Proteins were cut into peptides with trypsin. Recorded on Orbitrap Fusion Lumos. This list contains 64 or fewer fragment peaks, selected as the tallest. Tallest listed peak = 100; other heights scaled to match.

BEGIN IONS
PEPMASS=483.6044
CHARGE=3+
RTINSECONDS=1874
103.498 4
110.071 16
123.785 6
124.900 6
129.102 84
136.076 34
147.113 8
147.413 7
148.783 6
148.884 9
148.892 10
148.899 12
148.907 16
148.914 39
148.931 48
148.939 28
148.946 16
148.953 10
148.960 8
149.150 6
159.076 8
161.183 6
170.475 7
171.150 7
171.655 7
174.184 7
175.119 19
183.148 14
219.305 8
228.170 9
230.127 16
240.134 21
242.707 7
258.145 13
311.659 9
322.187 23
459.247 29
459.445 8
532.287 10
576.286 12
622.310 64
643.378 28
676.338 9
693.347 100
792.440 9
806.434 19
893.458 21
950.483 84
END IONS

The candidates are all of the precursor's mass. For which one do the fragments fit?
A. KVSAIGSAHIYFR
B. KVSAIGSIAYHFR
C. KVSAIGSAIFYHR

(B)
For the b and y ions, the match counts are 8 for A, 13 for B and 10 for C.

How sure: 99%
Fragment annotation: imm H at 110.071, imm Y at 136.076, internal-SA at 159.076, y1 at 175.119, b2 at 228.170, y3^2 at 230.127, internal-VSA-H2O at 240.134, internal-VSA at 258.145, y4^2 at 311.659, y2 at 322.187, y3 at 459.247, y9^2 at 532.287, y4 at 622.310, b7 at 643.378, y5 at 693.347, y6 at 806.434, y7 at 893.458, y8 at 950.483